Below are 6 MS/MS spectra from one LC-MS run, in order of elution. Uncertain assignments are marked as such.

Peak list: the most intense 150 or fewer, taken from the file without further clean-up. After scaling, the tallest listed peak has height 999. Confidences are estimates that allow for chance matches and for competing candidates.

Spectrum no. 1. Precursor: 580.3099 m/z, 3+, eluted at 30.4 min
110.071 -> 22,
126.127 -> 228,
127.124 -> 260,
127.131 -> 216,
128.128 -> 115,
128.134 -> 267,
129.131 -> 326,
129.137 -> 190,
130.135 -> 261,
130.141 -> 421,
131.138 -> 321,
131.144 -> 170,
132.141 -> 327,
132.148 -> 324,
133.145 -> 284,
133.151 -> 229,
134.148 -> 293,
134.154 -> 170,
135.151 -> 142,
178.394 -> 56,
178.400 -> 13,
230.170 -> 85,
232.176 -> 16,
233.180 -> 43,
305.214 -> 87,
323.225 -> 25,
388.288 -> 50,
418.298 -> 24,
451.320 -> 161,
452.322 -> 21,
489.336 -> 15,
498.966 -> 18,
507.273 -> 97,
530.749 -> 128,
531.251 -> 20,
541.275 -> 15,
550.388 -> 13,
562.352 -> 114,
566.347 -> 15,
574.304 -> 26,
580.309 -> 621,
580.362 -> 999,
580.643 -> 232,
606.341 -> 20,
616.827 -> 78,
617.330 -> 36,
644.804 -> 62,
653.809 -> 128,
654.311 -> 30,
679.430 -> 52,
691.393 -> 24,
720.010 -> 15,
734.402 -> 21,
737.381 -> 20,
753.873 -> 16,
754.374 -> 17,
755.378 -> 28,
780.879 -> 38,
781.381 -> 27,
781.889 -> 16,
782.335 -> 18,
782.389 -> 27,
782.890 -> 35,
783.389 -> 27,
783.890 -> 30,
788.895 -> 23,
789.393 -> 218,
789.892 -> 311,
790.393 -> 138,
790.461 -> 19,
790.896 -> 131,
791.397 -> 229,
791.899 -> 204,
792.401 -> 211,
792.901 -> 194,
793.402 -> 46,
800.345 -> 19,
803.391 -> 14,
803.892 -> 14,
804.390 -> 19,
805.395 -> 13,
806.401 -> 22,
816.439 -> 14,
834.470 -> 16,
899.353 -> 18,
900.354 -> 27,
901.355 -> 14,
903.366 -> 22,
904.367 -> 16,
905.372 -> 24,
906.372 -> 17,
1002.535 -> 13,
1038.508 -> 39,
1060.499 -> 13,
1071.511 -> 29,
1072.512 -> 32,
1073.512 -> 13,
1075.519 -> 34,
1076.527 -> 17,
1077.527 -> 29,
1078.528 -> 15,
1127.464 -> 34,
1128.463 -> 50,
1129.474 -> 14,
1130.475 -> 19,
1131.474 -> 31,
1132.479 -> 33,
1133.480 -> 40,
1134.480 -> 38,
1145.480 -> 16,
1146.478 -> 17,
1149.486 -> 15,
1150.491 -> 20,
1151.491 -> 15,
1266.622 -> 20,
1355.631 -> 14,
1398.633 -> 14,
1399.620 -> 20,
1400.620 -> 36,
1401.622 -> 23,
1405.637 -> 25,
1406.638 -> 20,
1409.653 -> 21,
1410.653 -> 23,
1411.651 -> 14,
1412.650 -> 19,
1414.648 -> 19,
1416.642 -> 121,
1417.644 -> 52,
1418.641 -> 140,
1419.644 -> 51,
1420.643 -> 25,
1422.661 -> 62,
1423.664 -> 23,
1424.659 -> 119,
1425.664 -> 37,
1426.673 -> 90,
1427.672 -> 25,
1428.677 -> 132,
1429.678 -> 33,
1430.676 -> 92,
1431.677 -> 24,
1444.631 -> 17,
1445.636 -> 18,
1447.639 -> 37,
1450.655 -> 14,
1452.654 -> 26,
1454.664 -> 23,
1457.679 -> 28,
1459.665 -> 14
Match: (+304.21)-SDVMSVDIDK(+304.21) + a sodium ion in place of a proton (+21.982 Da) (site open) (prob. 40%); none of these (prob. 60%)
Peak labels:
451.32,y1
566.35,y2
679.43,y3
816.44,y4
1002.54,y6
616.83,y8++
507.27,b2
606.34,b3
737.38,b4
1060.50,b7
806.40,b5-H2O
574.30,precursor-H2O+++
580.31,precursor+++
305.21,cleaved tag
126.13,reporter
127.12,reporter
127.13,reporter
128.13,reporter
128.13,reporter
129.13,reporter
129.14,reporter
130.14,reporter
130.14,reporter
131.14,reporter
131.14,reporter
132.14,reporter
132.15,reporter
133.15,reporter
133.15,reporter
134.15,reporter
134.15,reporter
135.15,reporter
452.32,y1 M+1
580.64,precursor+++ M+1
617.33,y8++ M+1

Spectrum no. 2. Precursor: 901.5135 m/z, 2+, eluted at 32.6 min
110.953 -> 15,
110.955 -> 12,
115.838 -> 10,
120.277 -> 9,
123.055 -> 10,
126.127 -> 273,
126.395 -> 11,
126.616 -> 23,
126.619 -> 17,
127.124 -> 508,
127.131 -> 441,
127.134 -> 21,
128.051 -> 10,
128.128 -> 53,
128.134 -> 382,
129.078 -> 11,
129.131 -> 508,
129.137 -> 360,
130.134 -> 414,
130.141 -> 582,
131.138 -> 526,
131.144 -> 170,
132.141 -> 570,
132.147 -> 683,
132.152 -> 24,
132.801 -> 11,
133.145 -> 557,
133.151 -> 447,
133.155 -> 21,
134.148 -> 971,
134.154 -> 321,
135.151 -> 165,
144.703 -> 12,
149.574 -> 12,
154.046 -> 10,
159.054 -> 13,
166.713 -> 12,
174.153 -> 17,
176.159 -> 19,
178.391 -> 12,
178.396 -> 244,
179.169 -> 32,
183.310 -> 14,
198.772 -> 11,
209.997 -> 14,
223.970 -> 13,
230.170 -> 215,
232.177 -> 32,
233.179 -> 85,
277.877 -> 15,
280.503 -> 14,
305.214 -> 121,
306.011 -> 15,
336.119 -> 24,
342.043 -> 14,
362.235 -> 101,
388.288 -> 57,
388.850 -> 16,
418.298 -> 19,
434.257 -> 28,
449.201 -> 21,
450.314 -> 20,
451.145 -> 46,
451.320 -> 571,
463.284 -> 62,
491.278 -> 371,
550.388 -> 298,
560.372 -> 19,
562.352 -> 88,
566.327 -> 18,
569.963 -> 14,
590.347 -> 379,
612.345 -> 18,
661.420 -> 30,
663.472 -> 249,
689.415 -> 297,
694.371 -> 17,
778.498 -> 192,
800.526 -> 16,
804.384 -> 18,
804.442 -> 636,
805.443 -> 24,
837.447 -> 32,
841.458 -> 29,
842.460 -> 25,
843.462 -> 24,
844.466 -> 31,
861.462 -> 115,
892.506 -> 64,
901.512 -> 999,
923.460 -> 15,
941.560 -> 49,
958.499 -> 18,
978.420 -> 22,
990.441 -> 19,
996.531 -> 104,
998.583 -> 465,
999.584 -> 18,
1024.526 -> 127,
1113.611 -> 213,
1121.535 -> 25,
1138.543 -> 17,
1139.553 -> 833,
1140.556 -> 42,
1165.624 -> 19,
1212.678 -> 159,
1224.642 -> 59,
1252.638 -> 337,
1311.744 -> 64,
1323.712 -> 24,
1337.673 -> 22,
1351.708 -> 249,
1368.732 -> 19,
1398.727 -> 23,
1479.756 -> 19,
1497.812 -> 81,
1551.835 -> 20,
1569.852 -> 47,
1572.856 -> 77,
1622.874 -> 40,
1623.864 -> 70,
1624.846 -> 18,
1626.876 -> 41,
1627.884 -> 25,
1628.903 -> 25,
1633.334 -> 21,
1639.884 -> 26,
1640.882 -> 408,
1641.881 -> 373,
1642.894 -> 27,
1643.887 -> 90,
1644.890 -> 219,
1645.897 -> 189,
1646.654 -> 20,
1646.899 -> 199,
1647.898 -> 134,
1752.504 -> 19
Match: (+304.21)-GEVVDGYDIVK(+304.21) (prob. 99%)
Peak labels:
451.32,y1
550.39,y2
663.47,y3
778.50,y4
941.56,y5
998.58,y6
1113.61,y7
1212.68,y8
1311.74,y9
362.24,b1
491.28,b2
590.35,b3
689.42,b4
804.44,b5
861.46,b6
1024.53,b7
1139.55,b8
1252.64,b9
1351.71,b10
1121.54,b8-H2O
463.28,a2
562.35,a3
661.42,a4
996.53,a7
1224.64,a9
1323.71,a10
892.51,precursor-H2O++
901.51,precursor++
336.12,int DGY
449.20,int GYDI
451.15,int DGYD
305.21,cleaved tag
126.13,reporter
127.12,reporter
127.13,reporter
127.13,reporter
128.13,reporter
128.13,reporter
129.13,reporter
129.14,reporter
130.13,reporter
130.14,reporter
131.14,reporter
131.14,reporter
132.14,reporter
132.15,reporter
132.15,reporter
133.15,reporter
133.15,reporter
133.16,reporter
134.15,reporter
134.15,reporter
135.15,reporter
805.44,b5 M+1
999.58,y6 M+1
1140.56,b8 M+1

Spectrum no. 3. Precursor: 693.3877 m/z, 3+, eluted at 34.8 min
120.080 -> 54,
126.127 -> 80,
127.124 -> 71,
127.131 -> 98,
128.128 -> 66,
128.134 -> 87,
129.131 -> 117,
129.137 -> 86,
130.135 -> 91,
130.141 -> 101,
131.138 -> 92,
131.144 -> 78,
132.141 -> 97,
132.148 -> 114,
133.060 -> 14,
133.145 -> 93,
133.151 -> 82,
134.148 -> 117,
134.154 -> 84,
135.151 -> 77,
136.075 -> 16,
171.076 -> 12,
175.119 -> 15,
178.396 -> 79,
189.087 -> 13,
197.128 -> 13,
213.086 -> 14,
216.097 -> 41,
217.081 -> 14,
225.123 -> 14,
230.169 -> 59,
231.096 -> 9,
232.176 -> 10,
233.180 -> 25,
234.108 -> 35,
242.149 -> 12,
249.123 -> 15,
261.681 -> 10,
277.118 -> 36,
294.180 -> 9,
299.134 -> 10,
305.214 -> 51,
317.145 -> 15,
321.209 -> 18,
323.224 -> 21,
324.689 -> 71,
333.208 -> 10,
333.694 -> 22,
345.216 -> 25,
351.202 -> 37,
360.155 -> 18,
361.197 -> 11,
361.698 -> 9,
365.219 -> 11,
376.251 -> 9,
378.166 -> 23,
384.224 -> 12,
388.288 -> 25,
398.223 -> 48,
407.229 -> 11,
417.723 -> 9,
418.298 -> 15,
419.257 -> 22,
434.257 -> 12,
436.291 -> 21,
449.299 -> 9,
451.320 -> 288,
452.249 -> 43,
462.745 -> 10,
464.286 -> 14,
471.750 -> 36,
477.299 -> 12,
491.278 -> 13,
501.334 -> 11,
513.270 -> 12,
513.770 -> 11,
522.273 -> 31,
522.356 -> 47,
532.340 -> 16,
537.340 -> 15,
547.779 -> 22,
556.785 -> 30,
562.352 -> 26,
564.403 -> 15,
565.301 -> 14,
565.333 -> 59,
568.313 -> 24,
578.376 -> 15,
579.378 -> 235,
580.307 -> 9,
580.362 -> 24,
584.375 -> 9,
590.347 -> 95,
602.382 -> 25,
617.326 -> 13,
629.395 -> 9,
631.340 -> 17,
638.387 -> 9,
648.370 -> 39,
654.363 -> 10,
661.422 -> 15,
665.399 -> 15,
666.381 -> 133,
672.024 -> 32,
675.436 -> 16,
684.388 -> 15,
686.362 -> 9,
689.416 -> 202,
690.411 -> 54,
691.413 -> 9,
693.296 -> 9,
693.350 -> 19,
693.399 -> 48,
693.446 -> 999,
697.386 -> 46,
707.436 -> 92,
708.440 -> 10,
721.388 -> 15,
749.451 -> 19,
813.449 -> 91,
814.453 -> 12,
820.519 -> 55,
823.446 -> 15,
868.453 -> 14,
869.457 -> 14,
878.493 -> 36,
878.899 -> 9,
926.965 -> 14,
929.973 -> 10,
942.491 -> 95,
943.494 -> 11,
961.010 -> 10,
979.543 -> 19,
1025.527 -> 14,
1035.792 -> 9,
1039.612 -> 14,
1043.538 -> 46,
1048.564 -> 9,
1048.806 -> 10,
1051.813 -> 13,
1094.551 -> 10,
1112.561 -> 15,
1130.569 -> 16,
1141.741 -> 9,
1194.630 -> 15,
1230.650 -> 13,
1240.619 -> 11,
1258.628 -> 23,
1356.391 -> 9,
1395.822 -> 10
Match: (+304.21)-M(+15.99)LTFETSQLQGAK(+304.21) (prob. 99%)
Peak labels:
451.32,y1
522.36,y2
261.68,y2++
579.38,y3
707.44,y4
820.52,y5
452.25,b1
565.33,b2
666.38,b3
813.45,b4
942.49,b5
1043.54,b6
1130.57,b7
1258.63,b8
562.35,y3-NH3
690.41,y4-NH3
501.33,b2-CH4SO
602.38,b3-CH4SO
648.37,b3-H2O
749.45,b4-CH4SO
878.49,b5-CH4SO
979.54,b6-CH4SO
1025.53,b6-H2O
1112.56,b7-H2O
1194.63,b8-CH4SO
1240.62,b8-H2O
537.34,a2
638.39,a3
171.08,int TS-H2O
189.09,int TS
213.09,int ET-H2O
216.10,int SQ
231.10,int ET
242.15,int QL
249.12,int TF
277.12,int FE
299.13,int TSQ-H2O
317.15,int TSQ
360.16,int TFE-H2O
378.17,int TFE
120.08,imm(F)
305.21,cleaved tag
126.13,reporter
127.12,reporter
127.13,reporter
128.13,reporter
128.13,reporter
129.13,reporter
129.14,reporter
130.14,reporter
130.14,reporter
131.14,reporter
131.14,reporter
132.14,reporter
132.15,reporter
133.15,reporter
133.15,reporter
134.15,reporter
134.15,reporter
135.15,reporter
691.41,y4-NH3 M+1
708.44,y4 M+1
814.45,b4 M+1
943.49,b5 M+1

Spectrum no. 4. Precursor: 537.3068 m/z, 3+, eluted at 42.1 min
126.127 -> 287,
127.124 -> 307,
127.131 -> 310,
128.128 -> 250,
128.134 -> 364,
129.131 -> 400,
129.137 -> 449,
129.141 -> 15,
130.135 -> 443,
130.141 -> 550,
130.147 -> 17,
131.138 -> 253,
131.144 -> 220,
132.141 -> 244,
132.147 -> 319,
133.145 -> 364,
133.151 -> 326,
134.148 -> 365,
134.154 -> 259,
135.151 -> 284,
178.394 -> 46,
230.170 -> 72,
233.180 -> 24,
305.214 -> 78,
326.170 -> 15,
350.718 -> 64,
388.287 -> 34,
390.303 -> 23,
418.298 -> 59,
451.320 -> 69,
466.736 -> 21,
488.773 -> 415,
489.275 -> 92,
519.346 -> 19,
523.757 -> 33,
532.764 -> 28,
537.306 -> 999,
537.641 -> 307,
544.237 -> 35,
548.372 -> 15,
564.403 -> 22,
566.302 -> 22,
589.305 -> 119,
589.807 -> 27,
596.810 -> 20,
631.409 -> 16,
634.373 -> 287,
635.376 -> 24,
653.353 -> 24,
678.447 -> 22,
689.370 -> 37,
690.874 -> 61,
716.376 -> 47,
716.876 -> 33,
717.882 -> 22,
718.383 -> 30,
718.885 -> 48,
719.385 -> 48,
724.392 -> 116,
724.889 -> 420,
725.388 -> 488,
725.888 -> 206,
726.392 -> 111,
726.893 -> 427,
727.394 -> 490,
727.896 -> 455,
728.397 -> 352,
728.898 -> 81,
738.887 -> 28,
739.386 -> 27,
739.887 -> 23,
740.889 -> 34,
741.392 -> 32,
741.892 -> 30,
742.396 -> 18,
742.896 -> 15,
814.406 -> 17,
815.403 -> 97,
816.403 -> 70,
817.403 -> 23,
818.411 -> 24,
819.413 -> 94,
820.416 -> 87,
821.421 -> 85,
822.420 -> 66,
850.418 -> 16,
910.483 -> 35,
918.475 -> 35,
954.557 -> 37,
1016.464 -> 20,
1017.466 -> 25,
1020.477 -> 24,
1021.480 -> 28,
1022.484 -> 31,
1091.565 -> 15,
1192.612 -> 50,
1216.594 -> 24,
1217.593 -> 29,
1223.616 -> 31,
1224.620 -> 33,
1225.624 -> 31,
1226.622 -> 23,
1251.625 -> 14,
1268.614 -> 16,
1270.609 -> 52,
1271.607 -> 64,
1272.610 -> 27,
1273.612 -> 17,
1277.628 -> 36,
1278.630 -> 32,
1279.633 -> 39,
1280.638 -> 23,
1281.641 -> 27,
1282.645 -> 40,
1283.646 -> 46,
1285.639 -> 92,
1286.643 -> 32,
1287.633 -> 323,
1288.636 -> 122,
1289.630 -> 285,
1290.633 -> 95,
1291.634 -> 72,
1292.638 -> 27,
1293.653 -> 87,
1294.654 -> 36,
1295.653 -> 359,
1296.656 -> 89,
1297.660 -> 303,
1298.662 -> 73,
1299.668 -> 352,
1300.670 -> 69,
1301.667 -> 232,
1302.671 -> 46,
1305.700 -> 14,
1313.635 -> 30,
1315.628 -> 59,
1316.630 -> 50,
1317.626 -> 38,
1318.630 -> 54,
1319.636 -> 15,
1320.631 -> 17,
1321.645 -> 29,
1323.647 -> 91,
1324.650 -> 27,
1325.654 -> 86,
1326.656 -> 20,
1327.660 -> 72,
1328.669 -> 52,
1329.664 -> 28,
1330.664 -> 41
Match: none found

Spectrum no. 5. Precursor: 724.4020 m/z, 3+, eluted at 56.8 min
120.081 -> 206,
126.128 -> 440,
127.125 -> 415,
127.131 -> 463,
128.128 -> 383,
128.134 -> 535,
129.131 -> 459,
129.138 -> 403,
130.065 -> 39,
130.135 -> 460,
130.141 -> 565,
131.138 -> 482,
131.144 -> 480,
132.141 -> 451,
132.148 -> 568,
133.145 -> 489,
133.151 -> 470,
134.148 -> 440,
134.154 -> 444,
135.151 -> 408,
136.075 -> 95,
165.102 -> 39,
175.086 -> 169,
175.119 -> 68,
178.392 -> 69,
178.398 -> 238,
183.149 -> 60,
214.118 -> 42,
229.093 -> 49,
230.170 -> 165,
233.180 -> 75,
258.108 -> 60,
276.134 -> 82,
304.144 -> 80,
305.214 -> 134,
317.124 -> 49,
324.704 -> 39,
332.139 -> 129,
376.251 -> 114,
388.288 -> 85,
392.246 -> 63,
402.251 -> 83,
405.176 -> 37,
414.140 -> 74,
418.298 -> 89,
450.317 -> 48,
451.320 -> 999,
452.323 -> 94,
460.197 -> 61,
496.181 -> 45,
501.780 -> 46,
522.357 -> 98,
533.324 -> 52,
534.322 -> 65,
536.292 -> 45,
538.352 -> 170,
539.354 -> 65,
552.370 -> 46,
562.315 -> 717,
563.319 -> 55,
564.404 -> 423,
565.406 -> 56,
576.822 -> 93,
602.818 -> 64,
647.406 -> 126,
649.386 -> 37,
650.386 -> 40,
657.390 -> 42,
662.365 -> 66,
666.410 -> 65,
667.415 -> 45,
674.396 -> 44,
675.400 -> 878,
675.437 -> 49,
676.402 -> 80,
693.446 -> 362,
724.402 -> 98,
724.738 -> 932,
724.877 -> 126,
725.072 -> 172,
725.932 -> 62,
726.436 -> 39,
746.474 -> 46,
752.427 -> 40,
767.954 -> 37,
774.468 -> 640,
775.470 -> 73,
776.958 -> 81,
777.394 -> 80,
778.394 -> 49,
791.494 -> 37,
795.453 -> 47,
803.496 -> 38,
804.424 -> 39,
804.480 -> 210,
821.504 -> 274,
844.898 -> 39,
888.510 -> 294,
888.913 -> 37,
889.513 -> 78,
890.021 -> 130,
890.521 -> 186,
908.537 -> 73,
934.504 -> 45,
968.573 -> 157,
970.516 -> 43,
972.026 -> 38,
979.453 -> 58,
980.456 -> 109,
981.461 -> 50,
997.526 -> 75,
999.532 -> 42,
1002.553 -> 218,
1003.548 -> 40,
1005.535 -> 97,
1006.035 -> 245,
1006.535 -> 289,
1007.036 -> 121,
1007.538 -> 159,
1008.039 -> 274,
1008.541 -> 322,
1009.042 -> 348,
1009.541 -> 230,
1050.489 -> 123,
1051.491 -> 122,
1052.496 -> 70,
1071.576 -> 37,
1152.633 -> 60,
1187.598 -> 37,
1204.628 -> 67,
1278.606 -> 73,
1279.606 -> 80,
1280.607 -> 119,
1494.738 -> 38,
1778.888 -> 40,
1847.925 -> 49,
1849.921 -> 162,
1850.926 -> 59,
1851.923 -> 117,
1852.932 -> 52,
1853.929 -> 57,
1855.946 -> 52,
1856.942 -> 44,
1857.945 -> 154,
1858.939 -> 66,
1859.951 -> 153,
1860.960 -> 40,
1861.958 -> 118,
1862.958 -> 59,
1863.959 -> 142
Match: (+304.21)-LDEDSDALDLLQSK(+304.21) selected as M+1 (prob. 90%)
Peak labels:
451.32,y1
538.35,y2
666.41,y3
418.30,b1
533.32,b2
662.37,b3
777.39,b4
979.45,b6
1050.49,b7
1278.61,b9
649.39,y3-NH3
324.70,y3-H2O++
305.21,cleaved tag
126.13,reporter
127.13,reporter
127.13,reporter
128.13,reporter
128.13,reporter
129.13,reporter
129.14,reporter
130.14,reporter
130.14,reporter
131.14,reporter
131.14,reporter
132.14,reporter
132.15,reporter
133.15,reporter
133.15,reporter
134.15,reporter
134.15,reporter
135.15,reporter
452.32,y1 M+1
534.32,b2 M+1
539.35,y2 M+1
650.39,y3-NH3 M+1
667.42,y3 M+1
778.39,b4 M+1
980.46,b6 M+1
981.46,b6 M+2
1051.49,b7 M+1
1052.50,b7 M+2
1279.61,b9 M+1
1280.61,b9 M+2

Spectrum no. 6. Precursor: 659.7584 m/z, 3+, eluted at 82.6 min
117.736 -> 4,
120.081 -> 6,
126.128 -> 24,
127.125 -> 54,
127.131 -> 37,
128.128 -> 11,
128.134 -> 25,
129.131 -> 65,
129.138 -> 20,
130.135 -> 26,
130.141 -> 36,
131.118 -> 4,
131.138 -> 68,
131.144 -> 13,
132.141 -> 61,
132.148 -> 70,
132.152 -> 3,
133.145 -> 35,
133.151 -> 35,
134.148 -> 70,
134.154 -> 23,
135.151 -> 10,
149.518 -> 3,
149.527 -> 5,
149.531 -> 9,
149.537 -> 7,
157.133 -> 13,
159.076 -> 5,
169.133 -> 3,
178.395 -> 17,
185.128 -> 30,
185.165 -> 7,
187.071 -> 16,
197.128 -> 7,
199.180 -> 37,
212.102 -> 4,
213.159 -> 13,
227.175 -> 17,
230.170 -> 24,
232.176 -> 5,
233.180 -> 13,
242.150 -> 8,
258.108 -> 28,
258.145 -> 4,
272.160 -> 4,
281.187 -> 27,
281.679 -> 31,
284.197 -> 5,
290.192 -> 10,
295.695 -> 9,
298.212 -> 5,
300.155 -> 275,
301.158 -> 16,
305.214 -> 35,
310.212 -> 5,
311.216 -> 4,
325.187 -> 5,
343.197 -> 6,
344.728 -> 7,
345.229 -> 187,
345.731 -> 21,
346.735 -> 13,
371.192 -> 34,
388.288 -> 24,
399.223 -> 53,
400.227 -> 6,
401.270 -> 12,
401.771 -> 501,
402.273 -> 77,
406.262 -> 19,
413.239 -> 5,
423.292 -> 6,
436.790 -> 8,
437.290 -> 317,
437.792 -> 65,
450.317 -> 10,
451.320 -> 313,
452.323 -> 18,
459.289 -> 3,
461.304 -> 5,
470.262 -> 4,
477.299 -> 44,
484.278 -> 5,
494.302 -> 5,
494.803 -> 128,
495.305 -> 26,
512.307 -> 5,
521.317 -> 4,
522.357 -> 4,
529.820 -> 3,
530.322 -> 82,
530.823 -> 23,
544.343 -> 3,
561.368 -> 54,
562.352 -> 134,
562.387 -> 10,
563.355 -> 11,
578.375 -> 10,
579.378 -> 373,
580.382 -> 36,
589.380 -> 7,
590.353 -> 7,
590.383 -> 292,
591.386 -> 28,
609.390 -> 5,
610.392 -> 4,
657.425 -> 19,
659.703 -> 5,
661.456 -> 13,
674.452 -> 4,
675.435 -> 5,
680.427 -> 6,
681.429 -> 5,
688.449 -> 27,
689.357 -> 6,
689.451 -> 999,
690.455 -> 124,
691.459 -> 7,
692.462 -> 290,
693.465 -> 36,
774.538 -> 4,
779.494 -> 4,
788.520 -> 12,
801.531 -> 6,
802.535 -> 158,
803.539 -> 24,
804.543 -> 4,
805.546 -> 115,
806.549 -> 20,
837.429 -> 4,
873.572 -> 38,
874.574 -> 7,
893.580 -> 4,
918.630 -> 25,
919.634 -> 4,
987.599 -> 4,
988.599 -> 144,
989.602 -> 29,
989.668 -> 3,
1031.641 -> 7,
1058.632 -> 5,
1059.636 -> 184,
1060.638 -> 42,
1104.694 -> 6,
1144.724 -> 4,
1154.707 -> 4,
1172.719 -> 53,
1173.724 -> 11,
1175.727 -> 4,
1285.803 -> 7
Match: (+304.21)-TALVLADALLIQK(+304.21) (prob. 99%)
Peak labels:
451.32,y1
579.38,y2
290.19,y2++
692.46,y3
805.55,y4
918.63,y5
989.67,y6
1104.69,y7
1175.73,y8
406.26,b1
477.30,b2
590.38,b3
689.45,b4
802.54,b5
873.57,b6
988.60,b7
1059.64,b8
1172.72,b9
1285.80,b10
561.37,y2-H2O
562.35,y2-NH3
281.68,y2-NH3++
674.45,y3-H2O
675.44,y3-NH3
788.52,y4-NH3
544.34,y7-NH3++
459.29,b2-H2O
1154.71,b9-H2O
562.39,a3
661.46,a4
774.54,a5
1031.64,a8
1144.72,a9
157.13,int AL-CO
159.08,int AD-CO
185.13,int AL
185.17,int LV-CO
187.07,int AD
199.18,int LL-CO
213.16,int LV
227.18,int LL
242.15,int IQ
258.11,int ADA
284.20,int ALV
298.21,int ALL
300.16,int LAD
371.19,int LADA
399.22,int VLAD
413.24,int DALL
305.21,cleaved tag
126.13,reporter
127.13,reporter
127.13,reporter
128.13,reporter
128.13,reporter
129.13,reporter
129.14,reporter
130.14,reporter
130.14,reporter
131.14,reporter
131.14,reporter
132.14,reporter
132.15,reporter
132.15,reporter
133.15,reporter
133.15,reporter
134.15,reporter
134.15,reporter
135.15,reporter
301.16,int LAD M+1
400.23,int VLAD M+1
452.32,y1 M+1
563.36,y2-NH3 M+1
580.38,y2 M+1
591.39,b3 M+1
690.46,b4 M+1
691.46,b4 M+2
693.47,y3 M+1
803.54,b5 M+1
804.54,b5 M+2
806.55,y4 M+1
874.57,b6 M+1
919.63,y5 M+1
989.60,b7 M+1
1060.64,b8 M+1
1173.72,b9 M+1

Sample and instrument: Species sampled: Saccharomyces cerevisiae. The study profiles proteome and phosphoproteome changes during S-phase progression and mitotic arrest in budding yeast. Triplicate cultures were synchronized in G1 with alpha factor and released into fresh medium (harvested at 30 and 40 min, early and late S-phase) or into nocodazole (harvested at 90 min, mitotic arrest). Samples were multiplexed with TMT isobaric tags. Sample conditions: strain: W303; material: cells; genotype: wild type; medium: YEPD (yeast extract, peptone, glucose); method: TMT isobaric labelling. Digestion: trypsin. Fragment ions were generated by HCD.